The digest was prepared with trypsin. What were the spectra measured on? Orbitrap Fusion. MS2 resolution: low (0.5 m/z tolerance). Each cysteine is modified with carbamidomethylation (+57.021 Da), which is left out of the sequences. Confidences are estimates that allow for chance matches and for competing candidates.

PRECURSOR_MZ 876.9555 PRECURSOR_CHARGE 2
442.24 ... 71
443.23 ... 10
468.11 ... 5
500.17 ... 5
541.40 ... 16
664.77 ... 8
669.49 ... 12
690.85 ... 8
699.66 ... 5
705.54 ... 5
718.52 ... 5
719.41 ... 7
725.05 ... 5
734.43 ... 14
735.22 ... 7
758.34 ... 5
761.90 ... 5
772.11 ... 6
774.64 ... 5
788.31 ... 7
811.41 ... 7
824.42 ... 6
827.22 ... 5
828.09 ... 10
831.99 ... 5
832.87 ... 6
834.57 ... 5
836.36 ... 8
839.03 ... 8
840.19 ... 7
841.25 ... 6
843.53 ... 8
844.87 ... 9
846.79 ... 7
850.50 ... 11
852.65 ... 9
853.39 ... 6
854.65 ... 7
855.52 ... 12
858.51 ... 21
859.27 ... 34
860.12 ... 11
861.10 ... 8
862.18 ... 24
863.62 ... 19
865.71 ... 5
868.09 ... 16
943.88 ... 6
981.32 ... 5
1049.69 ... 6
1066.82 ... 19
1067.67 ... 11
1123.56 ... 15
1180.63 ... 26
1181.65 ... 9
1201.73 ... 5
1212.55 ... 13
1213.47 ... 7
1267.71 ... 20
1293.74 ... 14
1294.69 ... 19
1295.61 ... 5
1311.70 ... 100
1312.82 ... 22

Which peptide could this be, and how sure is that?
1. DAVSLSGGPNWQVPLGR (firm)

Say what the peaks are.
y4 = 442.24 | y4 13C = 443.23 | y5 = 541.40 | y6 = 669.49 | y14++ = 734.43 | y7 = 855.52 | parent-H2O++ = 868.09 | y9-NH3 = 1049.69 | y10 = 1123.56 | y11 = 1180.63 | y11 13C = 1181.65 | b12 = 1212.55 | b12 13C = 1213.47 | y12 = 1267.71 | b13-H2O = 1293.74 | b13-NH3 = 1294.69 | b13-NH3 13C = 1295.61 | b13 = 1311.70 | b13 13C = 1312.82

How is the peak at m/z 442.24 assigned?
m/z 442.24 is labelled y4, which refers to the last 4 residues (PLGR), charge 1+.

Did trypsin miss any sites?
There are none.

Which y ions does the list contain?
y4, y5, y6, y7, y10, y11, y12 and y14.